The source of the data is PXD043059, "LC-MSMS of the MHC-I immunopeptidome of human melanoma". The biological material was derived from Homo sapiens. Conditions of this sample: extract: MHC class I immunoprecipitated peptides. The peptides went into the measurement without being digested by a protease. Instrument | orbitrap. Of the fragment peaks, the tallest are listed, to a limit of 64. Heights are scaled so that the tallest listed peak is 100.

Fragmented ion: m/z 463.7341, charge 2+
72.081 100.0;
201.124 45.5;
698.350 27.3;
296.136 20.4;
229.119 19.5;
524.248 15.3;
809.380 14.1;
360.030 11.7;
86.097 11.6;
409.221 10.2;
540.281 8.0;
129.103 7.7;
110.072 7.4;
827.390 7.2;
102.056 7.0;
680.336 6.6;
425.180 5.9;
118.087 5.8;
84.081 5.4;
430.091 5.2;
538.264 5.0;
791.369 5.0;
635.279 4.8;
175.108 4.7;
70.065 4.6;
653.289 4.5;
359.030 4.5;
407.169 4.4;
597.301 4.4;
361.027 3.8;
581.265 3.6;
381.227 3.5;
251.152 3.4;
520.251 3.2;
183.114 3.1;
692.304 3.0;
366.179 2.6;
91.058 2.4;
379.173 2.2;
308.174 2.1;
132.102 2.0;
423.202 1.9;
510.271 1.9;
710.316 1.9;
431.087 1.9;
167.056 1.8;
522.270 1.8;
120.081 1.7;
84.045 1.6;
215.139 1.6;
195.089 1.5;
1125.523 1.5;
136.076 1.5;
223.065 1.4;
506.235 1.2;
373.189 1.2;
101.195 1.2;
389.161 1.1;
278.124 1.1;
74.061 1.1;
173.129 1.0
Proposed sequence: VETGHLDGV [0.99]
Chemical formula: C39H63N11O15; Calculated mass: 925.4505 Da; Backbone bonds with an ion: 7 of 8; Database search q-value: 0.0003; Observed mass: 925.454 Da; Residues the ladder does not order: L6-D7
Annotated peaks:
118.087  y1 +V
175.108  y2 +G
540.281  y5 +HLD
597.301  y6 +G
698.350  y7 +T
827.390  y8 +E
229.119  b2 +VE
524.248  b5 +TGH
809.380  b8 +LDG
522.270  y5-18
680.336  y7-18
506.235  b5-18
791.369  b8-18
201.124  a2
195.089  internal GH
251.152  internal HL
278.124  internal TGH-18
296.136  internal TGH
308.174  internal GHL
366.179  internal HLD
409.221  internal TGHL
423.202  internal GHLD
425.180  internal ETGH
72.081  Imm-V
74.061  Imm-T
84.045  Imm-E-18
86.097  Imm-L/I
102.056  Imm-E
110.072  Imm-H